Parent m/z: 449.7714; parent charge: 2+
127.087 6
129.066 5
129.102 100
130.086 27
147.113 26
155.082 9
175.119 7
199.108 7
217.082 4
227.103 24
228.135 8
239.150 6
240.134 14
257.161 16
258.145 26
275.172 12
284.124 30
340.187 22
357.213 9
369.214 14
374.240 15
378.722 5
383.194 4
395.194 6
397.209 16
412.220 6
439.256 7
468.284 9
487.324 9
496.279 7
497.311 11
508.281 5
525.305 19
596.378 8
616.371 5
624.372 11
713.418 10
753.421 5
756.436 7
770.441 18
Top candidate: KGPEIVQK, 99%
Mods: none
Chemical formula: C40H71N11O12
Calculated monoisotopic mass: 897.5284 Da
Mass error: -0.1 ppm
Protein: Pyruvate ferredoxin/flavodoxin oxidoreductase family protein (TDE_0665, Q73PY0)
Order taken from the database: none
Explained peaks: y1-H2O = 129.102; y1-NH3 = 130.086; y1 = 147.113; y2-H2O = 257.161; y2-NH3 = 258.145; y2 = 275.172; int. GPE = 284.124; int. PEI = 340.187; y6++ = 357.213; y3 = 374.240; b4-NH3 = 395.194; int. GPEI = 397.209; b4 = 412.220; int. PEIV = 439.256; y4 = 487.324; a5 = 497.311; b5-NH3 = 508.281; b5 = 525.305; a6 = 596.378; y5 = 616.371; b6 = 624.372; y6 = 713.418; y7-NH3 = 753.421; y7 = 770.441

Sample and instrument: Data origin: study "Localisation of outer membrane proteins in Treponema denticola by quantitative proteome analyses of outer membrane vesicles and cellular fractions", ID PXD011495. Organism: Treponema denticola ATCC 35405. Sample details: strain: ATCC 35405. The enzyme used for digestion was trypsin. Instrument for these spectra: Q Exactive.